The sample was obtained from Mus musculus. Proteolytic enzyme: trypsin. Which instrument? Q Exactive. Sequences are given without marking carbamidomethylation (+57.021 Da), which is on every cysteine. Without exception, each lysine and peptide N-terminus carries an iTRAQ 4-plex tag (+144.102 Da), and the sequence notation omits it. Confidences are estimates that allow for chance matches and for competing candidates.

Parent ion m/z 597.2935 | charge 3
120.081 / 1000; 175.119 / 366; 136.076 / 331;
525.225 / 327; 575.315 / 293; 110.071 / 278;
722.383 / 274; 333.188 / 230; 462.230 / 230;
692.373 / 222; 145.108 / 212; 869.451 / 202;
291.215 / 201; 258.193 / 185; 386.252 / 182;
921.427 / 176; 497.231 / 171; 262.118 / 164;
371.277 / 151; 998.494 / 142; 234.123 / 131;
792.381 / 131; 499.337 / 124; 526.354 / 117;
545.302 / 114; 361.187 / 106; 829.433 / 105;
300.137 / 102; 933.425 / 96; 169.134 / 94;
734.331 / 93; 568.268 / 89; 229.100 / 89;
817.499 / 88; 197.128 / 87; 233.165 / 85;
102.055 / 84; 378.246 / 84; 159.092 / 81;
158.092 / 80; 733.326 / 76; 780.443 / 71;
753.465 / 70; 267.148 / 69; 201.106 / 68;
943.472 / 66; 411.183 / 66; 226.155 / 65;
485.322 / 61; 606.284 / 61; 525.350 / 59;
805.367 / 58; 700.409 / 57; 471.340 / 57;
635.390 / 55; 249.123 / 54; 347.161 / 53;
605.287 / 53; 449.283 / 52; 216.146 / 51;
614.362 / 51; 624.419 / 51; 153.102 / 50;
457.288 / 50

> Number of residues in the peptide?
The peptide has 14 residues.

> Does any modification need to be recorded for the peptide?
No.

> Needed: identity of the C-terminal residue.
It is arginine (R).

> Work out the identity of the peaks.
175.12: y1 | 333.19: y3 | 462.23: y4 | 575.32: y5 | 722.38: y6 | 869.45: y7 | 998.49: y8 | 525.23: b3 | 792.38: b6 | 921.43: b7 | 158.09: y1-NH3 | 497.23: a3 | 169.13: int. PV-CO | 197.13: int. PV | 102.06: Imm-E | 120.08: Imm-F | 136.08: Imm-Y | 145.11: whole tag

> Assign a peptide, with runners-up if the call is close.
  CGYAPVEFFLEGTR: high, 99%

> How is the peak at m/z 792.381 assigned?
The peak at m/z 792.381 is the ion b6, which here means the first 6 residues (CGYAPV), charge 1+.

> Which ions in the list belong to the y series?
y1, y3, y4, y5, y6, y7 and y8.